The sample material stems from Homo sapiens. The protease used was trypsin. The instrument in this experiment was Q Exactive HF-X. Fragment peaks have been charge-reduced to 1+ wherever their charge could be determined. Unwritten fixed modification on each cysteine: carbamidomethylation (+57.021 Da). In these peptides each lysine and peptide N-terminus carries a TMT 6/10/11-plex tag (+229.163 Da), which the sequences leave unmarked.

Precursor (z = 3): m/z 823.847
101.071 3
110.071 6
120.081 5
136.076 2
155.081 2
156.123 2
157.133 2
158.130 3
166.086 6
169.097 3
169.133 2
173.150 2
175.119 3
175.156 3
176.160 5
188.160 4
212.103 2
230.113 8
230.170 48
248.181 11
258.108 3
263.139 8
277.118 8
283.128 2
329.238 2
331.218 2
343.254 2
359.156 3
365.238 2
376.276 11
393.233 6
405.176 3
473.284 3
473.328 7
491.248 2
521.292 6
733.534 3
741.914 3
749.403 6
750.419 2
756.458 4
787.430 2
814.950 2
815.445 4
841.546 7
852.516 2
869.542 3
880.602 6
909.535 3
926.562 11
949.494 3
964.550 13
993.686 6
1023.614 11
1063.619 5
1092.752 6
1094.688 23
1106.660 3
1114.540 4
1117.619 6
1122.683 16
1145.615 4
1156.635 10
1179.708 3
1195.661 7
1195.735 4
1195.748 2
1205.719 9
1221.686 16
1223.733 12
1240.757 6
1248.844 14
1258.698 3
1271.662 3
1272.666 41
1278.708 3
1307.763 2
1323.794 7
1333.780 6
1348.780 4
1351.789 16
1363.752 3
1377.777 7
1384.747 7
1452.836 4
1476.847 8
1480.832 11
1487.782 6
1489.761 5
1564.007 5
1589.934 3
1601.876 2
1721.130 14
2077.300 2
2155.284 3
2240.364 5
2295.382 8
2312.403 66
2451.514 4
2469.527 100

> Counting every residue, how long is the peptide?
Length: 13 residues.

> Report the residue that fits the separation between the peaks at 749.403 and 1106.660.
A difference of 357.257 is observed; it matches lysine (K) with a TMT 6/10/11-plex tag, residue mass 357.258.

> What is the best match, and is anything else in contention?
{"YQLDKDGVVLFKK": 0.99}

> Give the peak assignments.
101.07 imm. Q; 120.08 imm. F; 136.08 imm. Y; 230.17 intact tag; 365.24 a1; 376.28 y1; 393.23 b1; 521.29 b2; 733.53 y2; 749.40 b4; 880.60 y3; 993.69 y4; 1092.75 y5; 1106.66 b5; 1221.69 b6; 1248.84 y7; 1278.71 b7; 1377.78 b8; 1476.85 b9; 1589.93 b10; 1721.13 y9; 2077.30 y12; 2469.53 parent

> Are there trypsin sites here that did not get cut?
Number missed: 2, directly after K5 and K12.